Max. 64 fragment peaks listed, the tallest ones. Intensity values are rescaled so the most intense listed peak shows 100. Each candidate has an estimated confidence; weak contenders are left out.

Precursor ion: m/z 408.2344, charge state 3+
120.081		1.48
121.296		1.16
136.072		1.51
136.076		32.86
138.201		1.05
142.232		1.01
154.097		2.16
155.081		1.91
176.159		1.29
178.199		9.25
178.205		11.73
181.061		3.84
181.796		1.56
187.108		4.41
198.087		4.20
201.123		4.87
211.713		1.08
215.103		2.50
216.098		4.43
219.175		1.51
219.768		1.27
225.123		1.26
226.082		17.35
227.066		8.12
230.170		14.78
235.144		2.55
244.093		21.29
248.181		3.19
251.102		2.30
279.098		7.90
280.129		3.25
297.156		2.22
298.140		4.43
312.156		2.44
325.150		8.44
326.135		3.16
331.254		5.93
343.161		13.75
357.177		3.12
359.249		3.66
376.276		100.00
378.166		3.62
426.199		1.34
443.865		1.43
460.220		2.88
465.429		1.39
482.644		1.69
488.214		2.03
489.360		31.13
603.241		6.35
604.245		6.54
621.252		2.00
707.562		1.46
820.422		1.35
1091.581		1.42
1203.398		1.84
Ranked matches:
#1 QDVYDLLK(tmt) - 99%
Mods: a TMT 6/10/11-plex tag on K8 | Monoisotopic mass: 1221.6808 Da | Mass error: +0.5 ppm | Share of listed intensity explained: 74% | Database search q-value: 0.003 | Protein: 26S proteasome non-ATPase regulatory subunit 1 (Psmd1, Q3TXS7) | Order not shown by the fragments: Q1-D2, Y4-D5
Fragment matches: 376.276 (y(1)), 136.076 (immonium Y), 489.360 (y(2)), 244.093 (b(2)), 226.082 (b(2)-H2O), 230.170 (cleaved tag), 343.161 (b(3)), 325.150 (b(3)-H2O), 227.066 (b(2)-NH3), 279.098 (internal YD), 603.241 (b(5)-H2O), 216.098 (a(2)), 187.108 (internal DV-CO), 359.249 (y(1)-NH3), 378.166 (internal DVY), 326.135 (b(3)-NH3), 215.103 (internal DV), 251.102 (internal YD-CO), 488.214 (b(4)-H2O), 621.252 (b(5))

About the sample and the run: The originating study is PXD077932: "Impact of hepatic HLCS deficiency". In terms of species, the sample is from Mus musculus. Peptides were produced with trypsin as the protease. Fragmentation: HCD; instrument: Orbitrap Fusion Lumos.